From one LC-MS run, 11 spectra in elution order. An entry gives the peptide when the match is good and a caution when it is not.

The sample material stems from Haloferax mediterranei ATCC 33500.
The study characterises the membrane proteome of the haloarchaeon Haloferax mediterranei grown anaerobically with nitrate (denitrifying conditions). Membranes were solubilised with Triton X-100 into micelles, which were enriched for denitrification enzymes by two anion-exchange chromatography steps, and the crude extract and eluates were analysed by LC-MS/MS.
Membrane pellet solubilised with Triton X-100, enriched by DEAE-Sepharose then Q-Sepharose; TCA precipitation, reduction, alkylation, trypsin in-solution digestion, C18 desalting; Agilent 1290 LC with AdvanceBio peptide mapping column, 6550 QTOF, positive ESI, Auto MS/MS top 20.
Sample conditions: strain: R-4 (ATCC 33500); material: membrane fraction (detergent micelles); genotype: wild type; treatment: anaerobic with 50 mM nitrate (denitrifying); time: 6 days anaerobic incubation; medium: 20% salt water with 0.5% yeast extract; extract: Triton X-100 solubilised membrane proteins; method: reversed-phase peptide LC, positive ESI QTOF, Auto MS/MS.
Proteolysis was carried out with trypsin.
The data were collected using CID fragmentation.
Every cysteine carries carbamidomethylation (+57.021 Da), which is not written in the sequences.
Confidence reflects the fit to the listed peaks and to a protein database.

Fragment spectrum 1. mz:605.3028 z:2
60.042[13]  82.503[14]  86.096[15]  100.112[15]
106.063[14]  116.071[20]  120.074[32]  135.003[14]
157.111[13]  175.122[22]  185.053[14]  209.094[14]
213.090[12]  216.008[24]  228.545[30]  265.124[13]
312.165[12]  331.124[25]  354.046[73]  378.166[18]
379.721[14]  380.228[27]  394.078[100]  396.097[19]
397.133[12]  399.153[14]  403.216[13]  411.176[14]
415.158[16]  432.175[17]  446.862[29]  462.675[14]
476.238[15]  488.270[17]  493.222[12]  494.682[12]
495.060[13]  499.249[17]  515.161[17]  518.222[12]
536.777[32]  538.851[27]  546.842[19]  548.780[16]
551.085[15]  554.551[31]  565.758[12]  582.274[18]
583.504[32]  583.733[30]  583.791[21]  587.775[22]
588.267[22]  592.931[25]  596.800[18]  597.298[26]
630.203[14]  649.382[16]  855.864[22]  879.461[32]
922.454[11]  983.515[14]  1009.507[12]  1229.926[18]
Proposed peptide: no confident match

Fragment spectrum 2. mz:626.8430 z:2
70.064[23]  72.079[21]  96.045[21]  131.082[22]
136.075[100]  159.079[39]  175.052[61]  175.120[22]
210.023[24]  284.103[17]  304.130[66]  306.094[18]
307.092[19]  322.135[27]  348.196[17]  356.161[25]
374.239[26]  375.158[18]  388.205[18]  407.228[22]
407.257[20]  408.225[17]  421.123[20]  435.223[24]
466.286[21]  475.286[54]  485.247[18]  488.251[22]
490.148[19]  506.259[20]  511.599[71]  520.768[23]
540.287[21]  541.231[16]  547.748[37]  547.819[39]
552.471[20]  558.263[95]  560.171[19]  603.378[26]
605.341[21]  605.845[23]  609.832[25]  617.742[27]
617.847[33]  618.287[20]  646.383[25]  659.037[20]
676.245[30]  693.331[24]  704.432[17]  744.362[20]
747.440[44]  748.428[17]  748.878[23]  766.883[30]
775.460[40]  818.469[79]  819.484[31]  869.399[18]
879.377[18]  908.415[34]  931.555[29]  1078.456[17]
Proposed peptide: GTYLATK[+43.0058]TNIK (90%)
Modifications: carbamylation on K7
Peak annotations:
70.064[23](unknown)  72.079[21](unknown)  96.045[21](unknown)  131.082[22](a2)
136.075[100](immonium Y)  159.079[39](b2)  175.052[61](unknown)  175.120[22](unknown)
210.023[24](unknown)  284.103[17](unknown)  304.130[66](b3-H2O)  306.094[18](unknown)
307.092[19](unknown)  322.135[27](b3)  348.196[17](unknown)  356.161[25](unknown)
374.239[26](y3)  375.158[18](unknown)  388.205[18](unknown)  407.228[22](a4)
407.257[20](unknown)  408.225[17](unknown)  421.123[20](unknown)  435.223[24](b4)
466.286[21](y8(2+))  475.286[54](y4)  485.247[18](unknown)  488.251[22](b5-H2O)
490.148[19](unknown)  506.259[20](b5)  511.599[71](unknown)  520.768[23](unknown)
540.287[21](unknown)  541.231[16](unknown)  547.748[37](unknown)  547.819[39](y9(2+))
552.471[20](unknown)  558.263[95](unknown)  560.171[19](unknown)  603.378[26](unknown)
605.341[21](unknown)  605.845[23](unknown)  609.832[25](unknown)  617.742[27](unknown)
617.847[33](prec-H2O(2+))  618.287[20](unknown)  646.383[25](y5)  659.037[20](unknown)
676.245[30](unknown)  693.331[24](unknown)  704.432[17](unknown)  744.362[20](unknown)
747.440[44](y6)  748.428[17](unknown)  748.878[23](unknown)  766.883[30](unknown)
775.460[40](unknown)  818.469[79](y7)  819.484[31](unknown)  869.399[18](unknown)
879.377[18](unknown)  908.415[34](unknown)  931.555[29](y8)  1078.456[17](unknown)

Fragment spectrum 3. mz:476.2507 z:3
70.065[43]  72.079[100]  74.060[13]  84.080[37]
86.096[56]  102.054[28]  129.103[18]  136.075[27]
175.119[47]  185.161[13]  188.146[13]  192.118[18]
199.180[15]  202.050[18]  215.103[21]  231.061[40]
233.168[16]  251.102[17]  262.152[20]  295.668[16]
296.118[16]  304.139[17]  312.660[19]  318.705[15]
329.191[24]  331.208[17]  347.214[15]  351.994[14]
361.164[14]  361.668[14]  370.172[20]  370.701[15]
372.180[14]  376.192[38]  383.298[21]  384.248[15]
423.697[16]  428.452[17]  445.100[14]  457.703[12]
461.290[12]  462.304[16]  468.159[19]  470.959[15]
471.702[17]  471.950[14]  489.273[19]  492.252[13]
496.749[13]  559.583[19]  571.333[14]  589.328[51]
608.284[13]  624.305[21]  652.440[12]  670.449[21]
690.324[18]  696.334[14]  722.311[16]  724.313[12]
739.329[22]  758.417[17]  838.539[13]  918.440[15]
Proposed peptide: KAFLEVDDYK[+43.0058]R (90%)
Modifications: carbamylation on K10
Peak annotations:
70.065[43](unknown)  72.079[100](immonium V)  74.060[13](unknown)  84.080[37](immonium K-NH3)
86.096[56](immonium L/I)  102.054[28](immonium E)  129.103[18](unknown)  136.075[27](immonium Y)
175.119[47](y1)  185.161[13](unknown)  188.146[13](unknown)  192.118[18](unknown)
199.180[15](unknown)  202.050[18](unknown)  215.103[21](unknown)  231.061[40](unknown)
233.168[16](unknown)  251.102[17](unknown)  262.152[20](unknown)  295.668[16](unknown)
296.118[16](unknown)  304.139[17](y4-NH3(2+))  312.660[19](y4(2+))  318.705[15](unknown)
329.191[24](y2-NH3)  331.208[17](unknown)  347.214[15](b3)  351.994[14](unknown)
361.164[14](y5-H2O(2+))  361.668[14](unknown)  370.172[20](y5(2+))  370.701[15](unknown)
372.180[14](unknown)  376.192[38](unknown)  383.298[21](unknown)  384.248[15](unknown)
423.697[16](unknown)  428.452[17](unknown)  445.100[14](unknown)  457.703[12](unknown)
461.290[12](unknown)  462.304[16](unknown)  468.159[19](unknown)  470.959[15](unknown)
471.702[17](unknown)  471.950[14](unknown)  489.273[19](unknown)  492.252[13](y3-NH3)
496.749[13](unknown)  559.583[19](unknown)  571.333[14](b5-H2O)  589.328[51](b5)
608.284[13](unknown)  624.305[21](y4)  652.440[12](unknown)  670.449[21](unknown)
690.324[18](unknown)  696.334[14](unknown)  722.311[16](y5-NH3)  724.313[12](unknown)
739.329[22](y5)  758.417[17](unknown)  838.539[13](unknown)  918.440[15](b8)

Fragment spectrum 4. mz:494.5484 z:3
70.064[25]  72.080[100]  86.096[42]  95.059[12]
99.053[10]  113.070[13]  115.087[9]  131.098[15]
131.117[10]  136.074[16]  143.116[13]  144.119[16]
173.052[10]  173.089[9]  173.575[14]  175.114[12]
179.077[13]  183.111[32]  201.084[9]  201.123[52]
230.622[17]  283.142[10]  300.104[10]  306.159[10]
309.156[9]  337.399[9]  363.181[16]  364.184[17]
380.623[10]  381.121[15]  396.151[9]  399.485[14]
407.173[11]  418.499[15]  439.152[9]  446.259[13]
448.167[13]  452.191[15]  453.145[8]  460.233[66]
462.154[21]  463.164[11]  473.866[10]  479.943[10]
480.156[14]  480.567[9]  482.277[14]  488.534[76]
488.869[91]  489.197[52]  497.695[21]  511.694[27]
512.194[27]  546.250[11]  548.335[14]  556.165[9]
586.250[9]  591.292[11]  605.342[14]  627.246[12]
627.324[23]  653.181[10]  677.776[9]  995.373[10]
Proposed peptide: unknown

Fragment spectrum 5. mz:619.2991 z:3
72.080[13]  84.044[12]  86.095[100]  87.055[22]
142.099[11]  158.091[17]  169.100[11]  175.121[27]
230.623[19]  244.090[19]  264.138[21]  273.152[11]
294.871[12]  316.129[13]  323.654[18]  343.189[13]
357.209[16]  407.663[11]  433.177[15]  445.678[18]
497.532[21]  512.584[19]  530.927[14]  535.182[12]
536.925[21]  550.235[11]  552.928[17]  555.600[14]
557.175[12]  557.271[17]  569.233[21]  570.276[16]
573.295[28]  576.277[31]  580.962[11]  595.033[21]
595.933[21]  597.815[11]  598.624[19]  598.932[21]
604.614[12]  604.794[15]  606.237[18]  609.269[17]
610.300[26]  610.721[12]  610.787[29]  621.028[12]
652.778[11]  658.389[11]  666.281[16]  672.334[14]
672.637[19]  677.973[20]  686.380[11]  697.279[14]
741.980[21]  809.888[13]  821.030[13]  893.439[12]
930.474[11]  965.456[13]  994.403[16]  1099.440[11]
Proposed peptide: SRESIIAGDIEVPTTTE plus a potassium ion in place of a proton (+37.956 Da), site not determined (40%) / something else (60%)
Peak annotations:
72.080[13](immonium V)  84.044[12](immonium E-H2O)  86.095[100](immonium L/I)  87.055[22](unknown)
142.099[11](unknown)  158.091[17](unknown)  169.100[11](unknown)  175.121[27](unknown)
230.623[19](unknown)  244.090[19](unknown)  264.138[21](unknown)  273.152[11](unknown)
294.871[12](unknown)  316.129[13](unknown)  323.654[18](unknown)  343.189[13](unknown)
357.209[16](unknown)  407.663[11](unknown)  433.177[15](unknown)  445.678[18](unknown)
497.532[21](unknown)  512.584[19](unknown)  530.927[14](unknown)  535.182[12](unknown)
536.925[21](unknown)  550.235[11](unknown)  552.928[17](unknown)  555.600[14](unknown)
557.175[12](unknown)  557.271[17](unknown)  569.233[21](unknown)  570.276[16](unknown)
573.295[28](b5)  576.277[31](unknown)  580.962[11](unknown)  595.033[21](unknown)
595.933[21](unknown)  597.815[11](unknown)  598.624[19](unknown)  598.932[21](unknown)
604.614[12](unknown)  604.794[15](unknown)  606.237[18](unknown)  609.269[17](unknown)
610.300[26](unknown)  610.721[12](unknown)  610.787[29](unknown)  621.028[12](unknown)
652.778[11](unknown)  658.389[11](a6)  666.281[16](unknown)  672.334[14](unknown)
672.637[19](unknown)  677.973[20](unknown)  686.380[11](b6)  697.279[14](unknown)
741.980[21](unknown)  809.888[13](unknown)  821.030[13](unknown)  893.439[12](unknown)
930.474[11](unknown)  965.456[13](unknown)  994.403[16](unknown)  1099.440[11](y10)

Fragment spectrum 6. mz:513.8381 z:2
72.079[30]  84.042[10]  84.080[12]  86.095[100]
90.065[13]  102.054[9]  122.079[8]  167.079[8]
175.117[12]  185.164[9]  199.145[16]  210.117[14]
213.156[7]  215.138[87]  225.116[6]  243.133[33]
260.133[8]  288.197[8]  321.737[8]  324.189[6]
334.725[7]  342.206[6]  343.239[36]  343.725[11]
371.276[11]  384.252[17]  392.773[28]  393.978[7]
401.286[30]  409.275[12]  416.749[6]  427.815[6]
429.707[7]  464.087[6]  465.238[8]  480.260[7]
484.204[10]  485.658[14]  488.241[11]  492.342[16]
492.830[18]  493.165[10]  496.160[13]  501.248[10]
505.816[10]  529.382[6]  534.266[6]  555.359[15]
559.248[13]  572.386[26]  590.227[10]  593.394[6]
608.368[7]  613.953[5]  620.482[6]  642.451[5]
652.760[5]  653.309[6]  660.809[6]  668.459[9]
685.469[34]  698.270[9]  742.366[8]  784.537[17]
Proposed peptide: EIVIK[+43.0058]IIR (90%)
Modifications: carbamylation on K5
Peak annotations:
72.079[30](immonium V)  84.042[10](unknown)  84.080[12](unknown)  86.095[100](immonium L/I)
90.065[13](unknown)  102.054[9](a1)  122.079[8](unknown)  167.079[8](unknown)
175.117[12](y1)  185.164[9](unknown)  199.145[16](unknown)  210.117[14](unknown)
213.156[7](unknown)  215.138[87](a2)  225.116[6](unknown)  243.133[33](b2)
260.133[8](unknown)  288.197[8](unknown)  321.737[8](unknown)  324.189[6](b3-H2O)
334.725[7](y5-NH3(2+))  342.206[6](b3)  343.239[36](y5(2+))  343.725[11](unknown)
371.276[11](unknown)  384.252[17](unknown)  392.773[28](y6(2+))  393.978[7](unknown)
401.286[30](y3)  409.275[12](unknown)  416.749[6](unknown)  427.815[6](unknown)
429.707[7](unknown)  464.087[6](unknown)  465.238[8](unknown)  480.260[7](unknown)
484.204[10](unknown)  485.658[14](unknown)  488.241[11](unknown)  492.342[16](unknown)
492.830[18](unknown)  493.165[10](unknown)  496.160[13](unknown)  501.248[10](unknown)
505.816[10](unknown)  529.382[6](unknown)  534.266[6](unknown)  555.359[15](y4-NH3)
559.248[13](unknown)  572.386[26](y4)  590.227[10](unknown)  593.394[6](unknown)
608.368[7](b5-H2O)  613.953[5](unknown)  620.482[6](unknown)  642.451[5](unknown)
652.760[5](unknown)  653.309[6](unknown)  660.809[6](unknown)  668.459[9](unknown)
685.469[34](y5)  698.270[9](unknown)  742.366[8](unknown)  784.537[17](y6)

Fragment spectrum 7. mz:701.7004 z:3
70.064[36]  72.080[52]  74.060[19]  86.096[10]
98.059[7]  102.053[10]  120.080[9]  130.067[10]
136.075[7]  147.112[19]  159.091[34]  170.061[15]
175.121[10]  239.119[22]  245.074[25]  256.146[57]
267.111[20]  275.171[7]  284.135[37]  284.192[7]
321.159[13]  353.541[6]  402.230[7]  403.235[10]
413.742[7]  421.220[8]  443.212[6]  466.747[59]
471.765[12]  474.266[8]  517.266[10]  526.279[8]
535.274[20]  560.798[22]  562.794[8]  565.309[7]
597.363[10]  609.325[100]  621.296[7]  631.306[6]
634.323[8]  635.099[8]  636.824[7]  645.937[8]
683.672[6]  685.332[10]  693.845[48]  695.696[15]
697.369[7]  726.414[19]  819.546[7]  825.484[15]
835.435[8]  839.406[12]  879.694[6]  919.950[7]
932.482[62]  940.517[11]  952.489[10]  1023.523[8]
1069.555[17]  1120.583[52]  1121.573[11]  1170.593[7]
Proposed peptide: IRDIVEVDETPFDVAVER as its M+1 isotope (99%)
Modifications: none
Peak annotations:
70.064[36](immonium P)  72.080[52](immonium V)  74.060[19](immonium T)  86.096[10](immonium L/I)
98.059[7](unknown)  102.053[10](unknown)  120.080[9](immonium F)  130.067[10](unknown)
136.075[7](unknown)  147.112[19](unknown)  159.091[34](unknown)  170.061[15](unknown)
175.121[10](y1)  239.119[22](unknown)  245.074[25](unknown)  256.146[57](unknown)
267.111[20](unknown)  275.171[7](unknown)  284.135[37](unknown)  284.192[7](unknown)
321.159[13](unknown)  353.541[6](unknown)  402.230[7](unknown)  403.235[10](y3)
413.742[7](unknown)  421.220[8](unknown)  443.212[6](VEVD internal)  466.747[59](y8(2+))
471.765[12](unknown)  474.266[8](y4)  517.266[10](y9(2+))  526.279[8](b9-H2O(2+))
535.274[20](b9(2+))  560.798[22](unknown)  562.794[8](unknown)  565.309[7](unknown)
597.363[10](b5)  609.325[100](unknown)  621.296[7](unknown)  631.306[6](unknown)
634.323[8](b11(2+))  635.099[8](unknown)  636.824[7](unknown)  645.937[8](unknown)
683.672[6](unknown)  685.332[10](unknown)  693.845[48](unknown)  695.696[15](prec-NH3(3+))
697.369[7](unknown)  726.414[19](b6)  819.546[7](unknown)  825.484[15](b7)
835.435[8](y7)  839.406[12](unknown)  879.694[6](unknown)  919.950[7](unknown)
932.482[62](y8)  940.517[11](b8)  952.489[10](unknown)  1023.523[8](unknown)
1069.555[17](b9)  1120.583[52](unknown)  1121.573[11](unknown)  1170.593[7](b10)

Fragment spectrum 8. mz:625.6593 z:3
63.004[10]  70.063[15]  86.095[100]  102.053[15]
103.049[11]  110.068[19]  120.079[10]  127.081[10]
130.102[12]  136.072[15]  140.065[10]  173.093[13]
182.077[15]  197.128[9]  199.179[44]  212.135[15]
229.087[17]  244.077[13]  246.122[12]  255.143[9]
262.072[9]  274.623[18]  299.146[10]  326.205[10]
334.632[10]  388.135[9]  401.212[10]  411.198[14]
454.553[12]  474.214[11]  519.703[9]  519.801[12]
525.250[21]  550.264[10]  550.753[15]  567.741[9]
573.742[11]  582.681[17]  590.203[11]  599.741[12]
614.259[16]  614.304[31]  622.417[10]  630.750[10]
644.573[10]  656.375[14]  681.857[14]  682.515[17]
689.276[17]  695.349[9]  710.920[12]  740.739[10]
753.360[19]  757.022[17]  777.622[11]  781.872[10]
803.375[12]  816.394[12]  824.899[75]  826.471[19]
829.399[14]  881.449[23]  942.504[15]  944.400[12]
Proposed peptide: LLDTAPTLADAVGLDVPR and a calcium ion in place of two protons (+37.947 Da), position not fixed by the fragments (25%) / something else (75%)
Peak annotations:
63.004[10](unknown)  70.063[15](immonium P)  86.095[100](immonium L/I)  102.053[15](unknown)
103.049[11](unknown)  110.068[19](unknown)  120.079[10](unknown)  127.081[10](unknown)
130.102[12](unknown)  136.072[15](unknown)  140.065[10](unknown)  173.093[13](unknown)
182.077[15](unknown)  197.128[9](unknown)  199.179[44](a2)  212.135[15](unknown)
229.087[17](unknown)  244.077[13](unknown)  246.122[12](unknown)  255.143[9](y2-NH3)
262.072[9](unknown)  274.623[18](unknown)  299.146[10](unknown)  326.205[10](unknown)
334.632[10](unknown)  388.135[9](unknown)  401.212[10](unknown)  411.198[14](unknown)
454.553[12](unknown)  474.214[11](unknown)  519.703[9](unknown)  519.801[12](unknown)
525.250[21](unknown)  550.264[10](y16(3+))  550.753[15](unknown)  567.741[9](unknown)
573.742[11](unknown)  582.681[17](unknown)  590.203[11](unknown)  599.741[12](unknown)
614.259[16](unknown)  614.304[31](unknown)  622.417[10](unknown)  630.750[10](unknown)
644.573[10](unknown)  656.375[14](y6)  681.857[14](unknown)  682.515[17](unknown)
689.276[17](unknown)  695.349[9](unknown)  710.920[12](unknown)  740.739[10](unknown)
753.360[19](unknown)  757.022[17](unknown)  777.622[11](unknown)  781.872[10](unknown)
803.375[12](unknown)  816.394[12](y16-NH3(2+))  824.899[75](y16(2+))  826.471[19](y8)
829.399[14](unknown)  881.449[23](y17(2+))  942.504[15](unknown)  944.400[12](unknown)

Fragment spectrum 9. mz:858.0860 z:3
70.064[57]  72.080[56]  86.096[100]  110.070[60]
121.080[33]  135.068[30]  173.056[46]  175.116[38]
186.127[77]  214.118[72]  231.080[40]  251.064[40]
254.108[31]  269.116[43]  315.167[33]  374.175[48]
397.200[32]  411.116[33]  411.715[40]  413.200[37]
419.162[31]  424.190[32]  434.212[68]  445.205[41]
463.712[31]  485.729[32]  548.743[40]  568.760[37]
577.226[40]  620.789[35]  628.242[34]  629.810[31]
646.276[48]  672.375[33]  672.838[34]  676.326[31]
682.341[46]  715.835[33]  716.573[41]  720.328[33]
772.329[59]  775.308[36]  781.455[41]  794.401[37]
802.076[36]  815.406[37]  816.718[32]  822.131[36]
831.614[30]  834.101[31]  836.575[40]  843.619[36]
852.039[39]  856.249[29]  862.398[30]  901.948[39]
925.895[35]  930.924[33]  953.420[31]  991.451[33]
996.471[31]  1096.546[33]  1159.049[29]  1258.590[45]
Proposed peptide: NVPFEALN[+0.9840]DLSLPTDVTVSPDGDR (40%) / something else (60%)
Peak annotations:
70.064[57](immonium P)  72.080[56](immonium V)  86.096[100](immonium L/I)  110.070[60](unknown)
121.080[33](unknown)  135.068[30](unknown)  173.056[46](unknown)  175.116[38](y1)
186.127[77](a2)  214.118[72](b2)  231.080[40](unknown)  251.064[40](unknown)
254.108[31](unknown)  269.116[43](unknown)  315.167[33](unknown)  374.175[48](unknown)
397.200[32](unknown)  411.116[33](unknown)  411.715[40](unknown)  413.200[37](PTDV internal)
419.162[31](unknown)  424.190[32](unknown)  434.212[68](unknown)  445.205[41](PFEA internal)
463.712[31](unknown)  485.729[32](unknown)  548.743[40](unknown)  568.760[37](unknown)
577.226[40](unknown)  620.789[35](y12-H2O(2+))  628.242[34](unknown)  629.810[31](unknown)
646.276[48](y6)  672.375[33](unknown)  672.838[34](unknown)  676.326[31](unknown)
682.341[46](unknown)  715.835[33](unknown)  716.573[41](unknown)  720.328[33](unknown)
772.329[59](unknown)  775.308[36](unknown)  781.455[41](unknown)  794.401[37](unknown)
802.076[36](unknown)  815.406[37](unknown)  816.718[32](unknown)  822.131[36](unknown)
831.614[30](unknown)  834.101[31](unknown)  836.575[40](unknown)  843.619[36](unknown)
852.039[39](unknown)  856.249[29](unknown)  862.398[30](unknown)  901.948[39](unknown)
925.895[35](unknown)  930.924[33](unknown)  953.420[31](unknown)  991.451[33](unknown)
996.471[31](unknown)  1096.546[33](unknown)  1159.049[29](unknown)  1258.590[45](y12)

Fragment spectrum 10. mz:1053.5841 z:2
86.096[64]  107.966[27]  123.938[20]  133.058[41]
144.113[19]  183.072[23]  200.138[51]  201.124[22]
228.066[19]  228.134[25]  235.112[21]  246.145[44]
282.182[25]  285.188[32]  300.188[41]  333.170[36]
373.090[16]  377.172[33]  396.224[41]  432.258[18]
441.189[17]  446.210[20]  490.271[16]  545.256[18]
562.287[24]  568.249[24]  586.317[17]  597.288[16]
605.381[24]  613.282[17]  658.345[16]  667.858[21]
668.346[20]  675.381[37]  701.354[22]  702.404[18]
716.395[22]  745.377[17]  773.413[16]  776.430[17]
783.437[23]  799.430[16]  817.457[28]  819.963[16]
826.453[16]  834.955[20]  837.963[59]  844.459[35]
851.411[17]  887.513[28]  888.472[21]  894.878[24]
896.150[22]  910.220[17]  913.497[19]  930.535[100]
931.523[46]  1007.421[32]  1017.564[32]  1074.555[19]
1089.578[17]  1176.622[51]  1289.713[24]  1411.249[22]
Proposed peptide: VSGFK[+43.0058]IAAISGPYLNLVSLN (80%) / [+43.0058]-VSGFKIAAISGPYLNLVSLN (10%)
The site of the modification is ambiguous.
Peak annotations (top candidate):
86.096[64](immonium L/I)  107.966[27](unknown)  123.938[20](unknown)  133.058[41](unknown)
144.113[19](unknown)  183.072[23](unknown)  200.138[51](unknown)  201.124[22](unknown)
228.066[19](unknown)  228.134[25](y2-H2O)  235.112[21](unknown)  246.145[44](y2)
282.182[25](LVS-H2O internal)  285.188[32](unknown)  300.188[41](LVS internal)  333.170[36](y3)
373.090[16](unknown)  377.172[33](unknown)  396.224[41](unknown)  432.258[18](FK[+43.0058]I internal)
441.189[17](unknown)  446.210[20](unknown)  490.271[16](unknown)  545.256[18](unknown)
562.287[24](b5)  568.249[24](unknown)  586.317[17](b12(2+))  597.288[16](unknown)
605.381[24](unknown)  613.282[17](unknown)  658.345[16](b6-NH3)  667.858[21](b13(2+))
668.346[20](unknown)  675.381[37](b6)  701.354[22](unknown)  702.404[18](unknown)
716.395[22](unknown)  745.377[17](unknown)  773.413[16](unknown)  776.430[17](unknown)
783.437[23](unknown)  799.430[16](b8-H2O)  817.457[28](b8)  819.963[16](unknown)
826.453[16](unknown)  834.955[20](unknown)  837.963[59](b16(2+))  844.459[35](unknown)
851.411[17](unknown)  887.513[28](b17(2+))  888.472[21](unknown)  894.878[24](unknown)
896.150[22](unknown)  910.220[17](unknown)  913.497[19](b9-NH3)  930.535[100](b9)
931.523[46](unknown)  1007.421[32](unknown)  1017.564[32](b10)  1074.555[19](unknown)
1089.578[17](y10)  1176.622[51](y11)  1289.713[24](y12)  1411.249[22](unknown)

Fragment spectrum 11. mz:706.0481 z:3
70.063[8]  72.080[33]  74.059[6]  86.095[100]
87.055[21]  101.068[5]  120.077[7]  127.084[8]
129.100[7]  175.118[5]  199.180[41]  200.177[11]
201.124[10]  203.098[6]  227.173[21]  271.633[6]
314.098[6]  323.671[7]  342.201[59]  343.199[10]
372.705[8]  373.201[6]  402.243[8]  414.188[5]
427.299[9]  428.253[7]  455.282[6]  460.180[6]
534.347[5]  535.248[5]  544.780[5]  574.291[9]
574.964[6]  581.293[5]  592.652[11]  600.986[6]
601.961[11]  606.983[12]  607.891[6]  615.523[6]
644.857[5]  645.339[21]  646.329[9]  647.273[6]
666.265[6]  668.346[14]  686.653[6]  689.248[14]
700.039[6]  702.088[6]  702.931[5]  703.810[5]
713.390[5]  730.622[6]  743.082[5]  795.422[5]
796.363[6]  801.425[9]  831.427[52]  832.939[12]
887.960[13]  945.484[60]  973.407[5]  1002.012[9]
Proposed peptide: LLDLPEVLGETLGVAGDVQR plus a sodium ion in place of a proton (+21.982 Da), site not determined (90%)
Peak annotations:
70.063[8](immonium P)  72.080[33](immonium V)  74.059[6](immonium T)  86.095[100](immonium L/I)
87.055[21](unknown)  101.068[5](unknown)  120.077[7](unknown)  127.084[8](unknown)
129.100[7](unknown)  175.118[5](y1)  199.180[41](a2)  200.177[11](unknown)
201.124[10](unknown)  203.098[6](unknown)  227.173[21](b2)  271.633[6](unknown)
314.098[6](unknown)  323.671[7](unknown)  342.201[59](b3)  343.199[10](unknown)
372.705[8](y7(2+))  373.201[6](unknown)  402.243[8](y3)  414.188[5](unknown)
427.299[9](unknown)  428.253[7](unknown)  455.282[6](b4)  460.180[6](unknown)
534.347[5](unknown)  535.248[5](unknown)  544.780[5](unknown)  574.291[9](y5)
574.964[6](unknown)  581.293[5](unknown)  592.652[11](unknown)  600.986[6](unknown)
601.961[11](unknown)  606.983[12](unknown)  607.891[6](unknown)  615.523[6](unknown)
644.857[5](unknown)  645.339[21](y6)  646.329[9](unknown)  647.273[6](unknown)
666.265[6](unknown)  668.346[14](y19(3+))  686.653[6](unknown)  689.248[14](unknown)
700.039[6](prec-H2O(3+))  702.088[6](unknown)  702.931[5](unknown)  703.810[5](unknown)
713.390[5](unknown)  730.622[6](unknown)  743.082[5](unknown)  795.422[5](unknown)
796.363[6](unknown)  801.425[9](y8)  831.427[52](y16(2+))  832.939[12](unknown)
887.960[13](y17(2+))  945.484[60](y18(2+))  973.407[5](unknown)  1002.012[9](y19(2+))